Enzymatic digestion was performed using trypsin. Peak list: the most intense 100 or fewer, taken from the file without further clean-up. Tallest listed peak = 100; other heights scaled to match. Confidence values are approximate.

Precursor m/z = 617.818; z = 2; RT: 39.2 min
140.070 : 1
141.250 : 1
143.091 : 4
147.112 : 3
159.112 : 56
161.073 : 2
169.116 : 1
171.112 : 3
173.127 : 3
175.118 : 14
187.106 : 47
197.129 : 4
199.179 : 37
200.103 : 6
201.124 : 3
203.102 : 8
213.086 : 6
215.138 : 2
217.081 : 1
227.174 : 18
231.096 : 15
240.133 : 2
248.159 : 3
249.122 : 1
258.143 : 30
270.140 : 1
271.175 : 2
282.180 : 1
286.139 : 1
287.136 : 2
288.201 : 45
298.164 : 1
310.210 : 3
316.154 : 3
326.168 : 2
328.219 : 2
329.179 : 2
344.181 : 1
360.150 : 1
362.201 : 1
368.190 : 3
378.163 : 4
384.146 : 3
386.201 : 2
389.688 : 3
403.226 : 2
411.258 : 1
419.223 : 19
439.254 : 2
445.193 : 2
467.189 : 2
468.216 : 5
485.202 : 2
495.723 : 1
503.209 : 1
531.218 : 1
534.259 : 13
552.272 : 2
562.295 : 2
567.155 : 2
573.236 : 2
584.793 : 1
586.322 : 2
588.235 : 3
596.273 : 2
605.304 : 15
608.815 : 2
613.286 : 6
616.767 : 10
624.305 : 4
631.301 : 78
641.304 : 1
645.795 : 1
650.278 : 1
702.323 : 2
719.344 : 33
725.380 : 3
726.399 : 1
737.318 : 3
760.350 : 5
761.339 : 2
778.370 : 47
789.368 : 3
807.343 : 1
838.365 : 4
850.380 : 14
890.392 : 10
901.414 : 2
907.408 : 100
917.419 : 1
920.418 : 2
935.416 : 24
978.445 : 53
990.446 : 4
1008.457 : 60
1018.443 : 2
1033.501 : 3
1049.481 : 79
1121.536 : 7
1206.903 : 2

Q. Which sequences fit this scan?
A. LLTEFPDGNTK
P(correct): 99%

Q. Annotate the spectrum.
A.
  147.112 y1
  248.159 y2
  362.201 y3
  419.223 y4
  631.301 y6
  316.154 y6^2+
  778.370 y7
  389.688 y7^2+
  907.408 y8
  1008.457 y9
  1121.536 y10
  227.174 b2
  328.219 b3
  613.286 y6-18
  760.350 y7-18
  761.339 y7-17
  890.392 y8-17
  990.446 y9-18
  495.723 y9-18^2+
  552.272 y10-18^2+
  310.210 b3-18
  439.254 b4-18
  586.322 b5-18
  199.179 a2
  608.815 precursor-18^2+
  197.129 internal-LT-18
  203.102 internal-TE-28
  213.086 internal-PD
  215.138 internal-LT
  231.096 internal-TE
  326.168 internal-LTE-18
  344.181 internal-LTE
  360.150 internal-FPD
  378.163 internal-TEF
  384.146 internal-PDGN

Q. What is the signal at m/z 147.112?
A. m/z 147.112 is due to y1, that is, the last residue (K), charge 1+.

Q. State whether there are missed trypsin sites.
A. No, none.

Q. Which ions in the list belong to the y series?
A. y1, y2, y3, y4, y6, y7, y8, y9 and y10.